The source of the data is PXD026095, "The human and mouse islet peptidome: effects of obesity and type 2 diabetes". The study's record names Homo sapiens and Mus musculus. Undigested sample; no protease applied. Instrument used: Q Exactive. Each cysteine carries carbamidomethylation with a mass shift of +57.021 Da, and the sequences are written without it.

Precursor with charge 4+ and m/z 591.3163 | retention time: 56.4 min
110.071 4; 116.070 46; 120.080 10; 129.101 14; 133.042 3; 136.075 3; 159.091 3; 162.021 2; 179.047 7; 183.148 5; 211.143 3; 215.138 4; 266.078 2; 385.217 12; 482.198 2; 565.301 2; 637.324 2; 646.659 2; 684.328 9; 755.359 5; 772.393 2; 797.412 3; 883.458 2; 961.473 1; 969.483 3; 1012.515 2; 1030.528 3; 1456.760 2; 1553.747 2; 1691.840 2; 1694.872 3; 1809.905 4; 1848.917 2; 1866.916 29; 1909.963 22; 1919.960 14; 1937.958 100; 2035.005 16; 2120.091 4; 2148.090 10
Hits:
1. RLDPSDAKFVDVIHTDGAPIVP (prob. 0.99)
Modifications: none | Error: +1.4 ppm | Intensity explained: 88% | Bond coverage: 15 of 21 | Source protein: Pancreatic triacylglycerol lipase (PNLIP, P16233) | Location: 207-228 | Taxon: Homo sapiens | Stretches of unproven order: R1-D3, P4-D6, D11-I13
Ion assignments: 110.07 (Imm-H), 116.07 (y1), 120.08 (Imm-F), 183.15 (internal PI-CO), 211.14 (internal PI), 215.14 (y2), 385.22 (b3), 565.30 (b10²⁺), 646.66 (b18³⁺), 684.33 (b6), 755.36 (b7), 797.41 (b14²⁺), 883.46 (b8), 969.48 (b18²⁺), 1012.52 (b9-H2O), 1030.53 (b9), 1456.76 (b13), 1694.87 (b15), 1809.91 (b16), 1848.92 (b17-H2O), 1866.92 (b17), 1909.96 (a18), 1919.96 (b18-H2O), 1937.96 (b18), 2035.01 (b19), 2120.09 (a20), 2148.09 (b20)